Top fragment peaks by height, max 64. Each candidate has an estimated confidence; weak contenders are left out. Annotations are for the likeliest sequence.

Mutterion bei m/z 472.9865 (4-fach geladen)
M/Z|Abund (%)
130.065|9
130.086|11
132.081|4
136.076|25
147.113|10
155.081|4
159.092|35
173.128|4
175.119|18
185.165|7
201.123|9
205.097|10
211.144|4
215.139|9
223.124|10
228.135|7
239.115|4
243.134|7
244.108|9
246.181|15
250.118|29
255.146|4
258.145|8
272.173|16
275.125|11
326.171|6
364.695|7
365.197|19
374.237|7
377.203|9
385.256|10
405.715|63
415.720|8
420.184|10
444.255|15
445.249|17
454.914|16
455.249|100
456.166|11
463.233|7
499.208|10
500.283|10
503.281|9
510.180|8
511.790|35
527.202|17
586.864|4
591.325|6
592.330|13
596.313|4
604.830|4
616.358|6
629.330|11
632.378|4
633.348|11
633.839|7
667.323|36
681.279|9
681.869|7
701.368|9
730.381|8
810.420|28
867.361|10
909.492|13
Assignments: 155.081 = internal PG, 159.092 = W immonium, 173.128 = internal SL-CO, 175.119 = y1, 201.123 = internal SL, 228.135 = y4-NH3^2, 239.115 = internal TH, 244.108 = internal GW, 377.203 = y6^2, 405.715 = y7^2, 454.914 = y12^3, 455.249 = y8^2, 456.166 = b4, 499.208 = a5, 503.281 = y9-NH3^2, 511.790 = y9^2, 527.202 = b5, 596.313 = y10-NH3^2, 604.830 = y10^2, 633.348 = y11^2, 681.279 = b7, 681.869 = y12^2, 810.420 = y7, 867.361 = b8, 909.492 = y8
Peptide matches: {"C(cam)GTHAPGWIVGSH(cam)PSLR": "70%", "anything else": "30%"}
Measured neutral mass: 1887.917 Da

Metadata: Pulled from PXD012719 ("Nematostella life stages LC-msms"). In terms of species, the sample is from Nematostella vectensis. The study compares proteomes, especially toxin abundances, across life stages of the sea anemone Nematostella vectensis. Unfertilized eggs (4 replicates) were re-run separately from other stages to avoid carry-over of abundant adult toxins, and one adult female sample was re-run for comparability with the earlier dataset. The protease here was trypsin. Acquired on Q Exactive with HCD.